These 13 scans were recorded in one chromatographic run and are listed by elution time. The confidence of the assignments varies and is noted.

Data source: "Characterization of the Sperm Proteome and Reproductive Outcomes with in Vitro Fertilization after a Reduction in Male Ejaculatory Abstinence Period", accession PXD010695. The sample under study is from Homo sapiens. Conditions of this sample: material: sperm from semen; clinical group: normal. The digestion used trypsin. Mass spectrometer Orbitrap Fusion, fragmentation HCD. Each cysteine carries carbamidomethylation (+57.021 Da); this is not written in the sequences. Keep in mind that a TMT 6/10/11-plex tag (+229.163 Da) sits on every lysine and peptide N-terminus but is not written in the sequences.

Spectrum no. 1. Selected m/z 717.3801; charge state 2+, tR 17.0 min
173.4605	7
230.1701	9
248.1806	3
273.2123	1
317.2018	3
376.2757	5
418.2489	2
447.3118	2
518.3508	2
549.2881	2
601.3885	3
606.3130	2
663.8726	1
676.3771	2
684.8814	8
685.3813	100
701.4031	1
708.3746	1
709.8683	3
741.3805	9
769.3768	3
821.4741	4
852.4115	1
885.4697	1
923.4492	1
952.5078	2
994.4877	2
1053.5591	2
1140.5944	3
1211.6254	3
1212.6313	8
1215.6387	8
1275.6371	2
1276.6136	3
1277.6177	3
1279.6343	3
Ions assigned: y1 +K at 376.2757, y2 +A at 447.3118, y3 +A at 518.3508, y6 +GYM[+15.9949] at 885.4697, b1 +S at 317.2018, b2 +T at 418.2489, b3 +M at 549.2881, b4 +G at 606.3130, b5 +Y at 769.3768, y4-CH4SO at 601.3885, y6-CH4SO at 821.4741, y7-CH4SO at 952.5078, y8-CH4SO at 1053.5591, b6-CH4SO at 852.4115, b7-CH4SO at 923.4492, b8-CH4SO at 994.4877, a5 at 741.3805, parent-CH4SO++ at 685.3813, parent-H2O++ at 708.3746, whole tag at 230.1701
Peptide: STMGYM[+15.9949]AAK
Confidence: 90%
Mods: oxidation on M6 | Error: -0.2 ppm | Share of listed intensity explained: 73% | Organism: Homo sapiens | Stretches of unproven order: none

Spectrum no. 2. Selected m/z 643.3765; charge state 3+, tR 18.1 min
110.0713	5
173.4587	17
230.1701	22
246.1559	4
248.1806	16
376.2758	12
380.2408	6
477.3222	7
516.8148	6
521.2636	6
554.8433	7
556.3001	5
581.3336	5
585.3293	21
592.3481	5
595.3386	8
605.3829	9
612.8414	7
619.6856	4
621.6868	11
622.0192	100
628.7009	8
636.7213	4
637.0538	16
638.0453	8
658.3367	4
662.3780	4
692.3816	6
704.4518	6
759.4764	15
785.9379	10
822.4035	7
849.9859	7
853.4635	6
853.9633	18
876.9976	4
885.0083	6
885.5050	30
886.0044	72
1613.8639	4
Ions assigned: no assignments
Peptide: no peptide assigned

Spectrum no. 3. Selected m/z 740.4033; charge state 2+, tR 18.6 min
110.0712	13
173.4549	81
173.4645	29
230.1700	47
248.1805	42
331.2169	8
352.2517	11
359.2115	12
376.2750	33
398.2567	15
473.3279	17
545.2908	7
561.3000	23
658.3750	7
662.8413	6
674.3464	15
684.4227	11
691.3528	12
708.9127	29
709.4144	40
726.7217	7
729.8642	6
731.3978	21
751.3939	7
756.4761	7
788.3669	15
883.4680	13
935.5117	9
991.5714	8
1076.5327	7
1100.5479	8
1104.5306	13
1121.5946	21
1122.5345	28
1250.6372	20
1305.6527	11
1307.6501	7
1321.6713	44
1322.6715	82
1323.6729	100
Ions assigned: y1 +K at 376.2750, y4 +HSE[+21.9819] at 751.3939, y6 +IA at 935.5117, y7 +W at 1121.5946, y7++ at 561.3000, b1 +E at 359.2115, b2 +W at 545.2908, b3 +I at 658.3750, b7 at 1104.5306, a1 at 331.2169, a7 at 1076.5327, parent-H2O++ at 731.3978, H immonium at 110.0712, whole tag at 230.1700
Peptide: EWIAHSEK with a sodium ion in place of a proton (+21.982 Da); the site is not settled
Confidence: 90%
Organism: Homo sapiens

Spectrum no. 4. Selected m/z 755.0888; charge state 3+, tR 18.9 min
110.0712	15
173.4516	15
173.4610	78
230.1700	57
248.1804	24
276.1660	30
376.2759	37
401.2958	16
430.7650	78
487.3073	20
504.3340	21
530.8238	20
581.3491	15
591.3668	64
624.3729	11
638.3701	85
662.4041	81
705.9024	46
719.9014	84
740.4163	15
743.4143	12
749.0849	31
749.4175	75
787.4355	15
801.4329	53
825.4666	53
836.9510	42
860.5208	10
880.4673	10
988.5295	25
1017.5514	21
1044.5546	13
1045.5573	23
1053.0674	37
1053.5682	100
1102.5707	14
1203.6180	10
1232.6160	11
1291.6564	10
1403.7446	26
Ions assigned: y1 +K at 376.2759, y2 +Q at 504.3340, y3 +S at 591.3668, y4 +A at 662.4041, y5 +Y at 825.4666, y6 +Y at 988.5295, y7 +N at 1102.5707, y8 +T at 1203.6180, y10 +IS at 1403.7446, b4 at 860.5208, b4++ at 430.7650, b5++ +I at 487.3073, b6++ +S at 530.8238, b7++ +T at 581.3491, b8++ +N at 638.3701, b9++ +Y at 719.9014, b10++ +Y at 801.4329, b11++ +A at 836.9510, b12++ +S at 880.4673, parent-H2O+++ at 749.0849, parent-NH3+++ at 749.4175, whole tag at 230.1700
Peptide: TGKDISTNYYASQK
Confidence: 99%
Mods: only the fixed ones | Error: -0.8 ppm | Share of listed intensity explained: 65% | Organism: Homo sapiens | Stretches of unproven order: T1-D4

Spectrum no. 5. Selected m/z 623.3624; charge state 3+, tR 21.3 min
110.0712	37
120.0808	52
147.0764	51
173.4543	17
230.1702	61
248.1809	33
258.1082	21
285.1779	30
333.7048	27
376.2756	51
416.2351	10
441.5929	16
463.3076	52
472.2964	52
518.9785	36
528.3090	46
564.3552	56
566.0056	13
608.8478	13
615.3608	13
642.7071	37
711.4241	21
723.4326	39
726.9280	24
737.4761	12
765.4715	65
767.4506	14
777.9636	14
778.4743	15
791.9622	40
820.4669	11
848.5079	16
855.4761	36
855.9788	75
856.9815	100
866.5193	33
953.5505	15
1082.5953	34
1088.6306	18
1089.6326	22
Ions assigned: no assignments
Peptide: no confident match

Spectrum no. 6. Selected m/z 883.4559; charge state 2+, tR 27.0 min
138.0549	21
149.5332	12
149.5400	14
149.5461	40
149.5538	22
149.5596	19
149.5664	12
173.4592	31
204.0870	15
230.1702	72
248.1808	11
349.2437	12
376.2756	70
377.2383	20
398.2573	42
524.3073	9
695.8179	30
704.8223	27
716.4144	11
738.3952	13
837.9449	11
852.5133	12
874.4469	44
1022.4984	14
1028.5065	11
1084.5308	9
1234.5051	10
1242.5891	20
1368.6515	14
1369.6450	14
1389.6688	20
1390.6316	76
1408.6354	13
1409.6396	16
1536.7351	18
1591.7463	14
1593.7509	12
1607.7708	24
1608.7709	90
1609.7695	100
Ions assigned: y1 +K at 376.2756, y5 at 738.3952, y8 +SCV at 1084.5308, y10 +SA at 1242.5891, y11 +F at 1389.6688, b1 +F at 377.2383, b2 +F at 524.3073, b7 at 1028.5065, b11 at 1390.6316, a1 at 349.2437, parent-H2O++ at 874.4469, whole tag at 230.1702
Peptide: FFSASCVPGADK with a sodium ion in place of a proton (+21.982 Da) (unlocalised)
Confidence: 40%

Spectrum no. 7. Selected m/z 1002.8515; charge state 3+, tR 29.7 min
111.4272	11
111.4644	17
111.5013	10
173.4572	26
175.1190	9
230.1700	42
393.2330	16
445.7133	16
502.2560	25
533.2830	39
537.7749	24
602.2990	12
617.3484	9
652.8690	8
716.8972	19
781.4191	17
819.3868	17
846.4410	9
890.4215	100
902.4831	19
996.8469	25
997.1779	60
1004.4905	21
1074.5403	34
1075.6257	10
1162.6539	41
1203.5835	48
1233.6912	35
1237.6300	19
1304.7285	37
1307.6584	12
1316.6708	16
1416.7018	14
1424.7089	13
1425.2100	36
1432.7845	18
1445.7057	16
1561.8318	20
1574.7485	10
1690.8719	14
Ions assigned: y1 +R at 175.1190, y4 +PNF at 533.2830, y7 +ANK at 1075.6257, y8 +S at 1162.6539, y9 +A at 1233.6912, y9++ at 617.3484, y10 +A at 1304.7285, y10++ at 652.8690, y11 +Q at 1432.7845, y11++ at 716.8972, y12 +E at 1561.8318, y12++ at 781.4191, y13 +E at 1690.8719, y14++ +L at 902.4831, y23++ at 1307.6584, b1 +Y at 393.2330, b6 at 819.3868, b7 +A at 890.4215, b9 +LA at 1074.5403, b10 +E at 1203.5835, b11 +L at 1316.6708, b12 +E at 1445.7057, b13 +E at 1574.7485, b20++ at 1237.6300, parent-H2O+++ at 996.8469, parent-NH3+++ at 997.1779, whole tag at 230.1700
Peptide: YSND[-18.0106]GAALAELEEQAASANKPNFR
Confidence: 50%
Alternatives: YS[-18.0106]NDGAALAELEEQAASANKPNFR, 35%
The peaks do not settle the modification site.
Organism: Homo sapiens

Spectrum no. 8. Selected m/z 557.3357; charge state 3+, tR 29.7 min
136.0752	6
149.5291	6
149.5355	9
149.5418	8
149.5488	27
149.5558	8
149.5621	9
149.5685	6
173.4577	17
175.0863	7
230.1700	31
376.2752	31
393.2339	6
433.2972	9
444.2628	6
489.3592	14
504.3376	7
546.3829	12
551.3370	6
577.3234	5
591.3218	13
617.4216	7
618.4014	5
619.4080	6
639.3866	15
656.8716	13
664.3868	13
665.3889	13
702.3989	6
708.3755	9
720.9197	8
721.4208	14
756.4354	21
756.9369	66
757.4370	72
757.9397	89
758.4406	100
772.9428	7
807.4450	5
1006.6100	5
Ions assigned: y1 +K at 376.2752, y2 +L at 489.3592, y7 at 1006.6100, y10++ +SLA at 639.3866, b1 +Y at 393.2339, b4 +SLA at 664.3868, parent-H2O+++ at 551.3370, Y immonium at 136.0752, whole tag at 230.1700
Peptide: YSLAPVAVELK + a sodium ion in place of a proton (+21.982 Da) (site open)
Confidence: 40%

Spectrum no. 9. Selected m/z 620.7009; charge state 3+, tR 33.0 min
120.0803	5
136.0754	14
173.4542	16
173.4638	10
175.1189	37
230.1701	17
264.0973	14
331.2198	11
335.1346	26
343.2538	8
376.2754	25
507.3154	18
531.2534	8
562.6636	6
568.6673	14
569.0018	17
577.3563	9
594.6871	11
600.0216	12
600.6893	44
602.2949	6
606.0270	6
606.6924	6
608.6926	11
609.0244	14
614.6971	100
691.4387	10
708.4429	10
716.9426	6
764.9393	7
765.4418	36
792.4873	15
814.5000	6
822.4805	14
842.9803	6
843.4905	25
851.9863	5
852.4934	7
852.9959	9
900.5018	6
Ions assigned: no assignments
Peptide: none found

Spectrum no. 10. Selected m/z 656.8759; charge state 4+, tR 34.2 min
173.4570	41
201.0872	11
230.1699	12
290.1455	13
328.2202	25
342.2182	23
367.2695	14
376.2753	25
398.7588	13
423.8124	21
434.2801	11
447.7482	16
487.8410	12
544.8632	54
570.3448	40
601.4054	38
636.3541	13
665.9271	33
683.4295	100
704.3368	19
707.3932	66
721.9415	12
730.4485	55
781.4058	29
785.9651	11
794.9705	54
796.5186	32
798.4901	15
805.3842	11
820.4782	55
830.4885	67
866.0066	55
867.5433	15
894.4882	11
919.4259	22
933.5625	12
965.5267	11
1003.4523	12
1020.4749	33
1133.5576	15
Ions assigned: y1 +K at 376.2753, y2++ +K at 367.2695, y3++ +L at 423.8124, y4++ +Q at 487.8410, y5++ +N at 544.8632, y6++ +I at 601.4054, y7++ +E at 665.9271, y8++ +E at 730.4485, y9++ +E at 794.9705, y10++ +A at 830.4885, y11++ +A at 866.0066, b5 at 781.4058, b6 +L at 894.4882, b7 +A at 965.5267, y8-NH3++ at 721.9415, y9-H2O++ at 785.9651, b4-H3PO4 at 570.3448, b5-H3PO4 at 683.4295, b6-H3PO4 at 796.5186, b7-H3PO4 at 867.5433, int AE at 201.0872, whole tag at 230.1699
Peptide: SAIS[+79.9663]LLAAEEEINQLKK
Confidence: 65%
Alternatives: S[+79.9663]AISLLAAEEEINQLKK, 25%
The peaks do not settle the modification site.
Organism: Homo sapiens

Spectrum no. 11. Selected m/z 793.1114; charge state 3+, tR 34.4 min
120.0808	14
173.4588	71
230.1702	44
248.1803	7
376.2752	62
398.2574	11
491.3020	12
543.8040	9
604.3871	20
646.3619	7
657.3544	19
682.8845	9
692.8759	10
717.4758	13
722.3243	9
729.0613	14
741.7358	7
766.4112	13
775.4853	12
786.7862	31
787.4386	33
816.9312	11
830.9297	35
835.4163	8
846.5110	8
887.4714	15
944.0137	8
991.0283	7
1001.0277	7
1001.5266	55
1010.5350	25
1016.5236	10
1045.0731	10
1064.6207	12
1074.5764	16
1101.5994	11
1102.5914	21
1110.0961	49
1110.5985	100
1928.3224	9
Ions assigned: y1 +K at 376.2752, y2 +D at 491.3020, y3 +L at 604.3871, y4 +I at 717.4758, y5 +E at 846.5110, y7 +AF at 1064.6207, b6++ at 657.3544, b7++ +A at 692.8759, b8++ +F at 766.4112, b9++ +E at 830.9297, b10++ +I at 887.4714, b11++ +L at 944.0137, b12++ +D at 1001.5266, parent-NH3+++ at 787.4386, F immonium at 120.0808, whole tag at 230.1702
Peptide: KQNWFEAFEILDK plus a sodium ion in place of a proton (+21.982 Da), site not determined
Confidence: 90%
Organism: Homo sapiens

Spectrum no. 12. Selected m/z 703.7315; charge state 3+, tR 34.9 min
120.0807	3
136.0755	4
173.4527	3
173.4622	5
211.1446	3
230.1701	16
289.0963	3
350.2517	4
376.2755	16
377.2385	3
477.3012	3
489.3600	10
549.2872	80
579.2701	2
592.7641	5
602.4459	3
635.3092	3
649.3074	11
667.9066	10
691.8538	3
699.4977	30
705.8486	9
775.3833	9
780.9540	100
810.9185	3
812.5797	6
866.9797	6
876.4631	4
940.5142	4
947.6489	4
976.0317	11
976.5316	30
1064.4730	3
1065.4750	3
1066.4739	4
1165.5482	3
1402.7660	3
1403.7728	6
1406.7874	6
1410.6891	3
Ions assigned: no assignments
Peptide: no reliable match

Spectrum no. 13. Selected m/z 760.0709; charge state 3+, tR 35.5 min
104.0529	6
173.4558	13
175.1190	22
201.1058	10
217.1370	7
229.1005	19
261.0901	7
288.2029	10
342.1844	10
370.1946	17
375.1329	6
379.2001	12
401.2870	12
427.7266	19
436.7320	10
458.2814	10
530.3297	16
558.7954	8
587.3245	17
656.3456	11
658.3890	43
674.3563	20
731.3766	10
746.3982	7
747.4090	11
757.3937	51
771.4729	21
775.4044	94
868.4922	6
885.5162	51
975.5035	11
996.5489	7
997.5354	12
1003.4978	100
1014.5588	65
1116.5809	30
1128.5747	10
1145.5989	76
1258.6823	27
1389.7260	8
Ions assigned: y1 +R at 175.1190, y2 +I at 288.2029, y3 +L at 401.2870, y4 +E at 530.3297, y5 +Q at 658.3890, y6 +I at 771.4729, y7 +N at 885.5162, y8 +E at 1014.5588, y9 +M at 1145.5989, y10 +I at 1258.6823, b2 +EV at 458.2814, b3 +E at 587.3245, b4 +S at 674.3563, b5 +T at 775.4044, y7-NH3 at 868.4922, y8-H2O at 996.5489, y8-NH3 at 997.5354, y9-NH3 at 1128.5747, b4-H2O at 656.3456, b5-H2O at 757.3937, a5 at 747.4090, int ME at 261.0901, int MEN at 375.1329, M immonium at 104.0529
Peptide: EVESTPM[+15.9949]IMENIQELIR picked at isotope +1
Confidence: 75%
Alternatives: EVESTPMIM[+15.9949]ENIQELIR picked at isotope +1, 10%
The peaks do not settle the modification site.
Organism: Homo sapiens